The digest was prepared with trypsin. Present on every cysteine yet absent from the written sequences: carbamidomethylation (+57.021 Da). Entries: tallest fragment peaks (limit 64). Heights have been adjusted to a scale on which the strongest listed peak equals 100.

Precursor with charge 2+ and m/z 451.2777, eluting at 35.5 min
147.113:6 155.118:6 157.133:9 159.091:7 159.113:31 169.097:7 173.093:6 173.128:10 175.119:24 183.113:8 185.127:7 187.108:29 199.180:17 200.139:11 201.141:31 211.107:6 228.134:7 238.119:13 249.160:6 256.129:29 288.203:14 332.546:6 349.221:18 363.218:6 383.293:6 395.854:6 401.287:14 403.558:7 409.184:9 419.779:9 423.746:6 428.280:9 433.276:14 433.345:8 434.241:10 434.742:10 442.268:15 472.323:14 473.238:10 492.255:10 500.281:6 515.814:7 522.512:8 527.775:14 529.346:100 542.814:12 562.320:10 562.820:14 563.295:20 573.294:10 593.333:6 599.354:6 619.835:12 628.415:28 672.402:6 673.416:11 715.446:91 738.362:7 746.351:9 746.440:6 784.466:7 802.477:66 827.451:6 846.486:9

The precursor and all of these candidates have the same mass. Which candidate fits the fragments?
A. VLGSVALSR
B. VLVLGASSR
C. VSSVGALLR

C.

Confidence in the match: 0.99
Assigned peaks: 529.346 (y5), 715.446 (y7), 802.477 (y8), 159.113 (a2), 256.129 (b3-H2O), 187.108 (b2), 628.415 (y6), 175.119 (y1), 349.221 (y7-H2O²⁺), 442.268 (parent-H2O²⁺), 401.287 (y3), 288.203 (y2), 472.323 (y4), 157.133 (AL-CO internal), 185.127 (AL internal), 228.134 (VGA internal), 784.466 (y8-H2O), 169.097 (b2-H2O)